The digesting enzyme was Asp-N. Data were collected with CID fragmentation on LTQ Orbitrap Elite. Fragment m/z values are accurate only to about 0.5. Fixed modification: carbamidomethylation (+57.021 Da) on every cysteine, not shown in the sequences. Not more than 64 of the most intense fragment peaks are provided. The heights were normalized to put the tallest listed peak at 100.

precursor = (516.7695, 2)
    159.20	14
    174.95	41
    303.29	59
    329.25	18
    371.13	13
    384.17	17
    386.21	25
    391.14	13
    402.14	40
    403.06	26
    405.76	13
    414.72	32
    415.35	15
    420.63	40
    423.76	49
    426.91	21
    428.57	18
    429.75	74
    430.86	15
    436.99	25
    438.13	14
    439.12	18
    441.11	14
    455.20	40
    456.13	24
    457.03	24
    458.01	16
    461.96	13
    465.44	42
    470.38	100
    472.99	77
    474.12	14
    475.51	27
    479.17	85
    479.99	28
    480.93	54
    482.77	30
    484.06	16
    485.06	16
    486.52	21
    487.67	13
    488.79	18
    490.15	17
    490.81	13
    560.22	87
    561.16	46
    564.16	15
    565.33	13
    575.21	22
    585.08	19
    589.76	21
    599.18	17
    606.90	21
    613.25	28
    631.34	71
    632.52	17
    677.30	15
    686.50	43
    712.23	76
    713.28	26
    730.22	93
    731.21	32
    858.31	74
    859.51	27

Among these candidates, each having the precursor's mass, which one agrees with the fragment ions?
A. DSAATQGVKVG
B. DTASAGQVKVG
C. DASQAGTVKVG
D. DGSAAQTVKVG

C

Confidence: firm, 99%
Assignments: 174.95 [y2]; 303.29 [y3]; 384.17 [y4-18 or b4-18]; 402.14 [y4 or b4]; 423.76 [y9(2+)]; 429.75 [b9(2+)]; 472.99 [b5]; 474.12 [b5 M+1]; 560.22 [y6]; 613.25 [b7-18 or y7-18]; 631.34 [y7]; 632.52 [y7 M+1]; 712.23 [b8-18]; 713.28 [b8-18 M+1]; 730.22 [b8]; 731.21 [b8 M+1]; 858.31 [b9]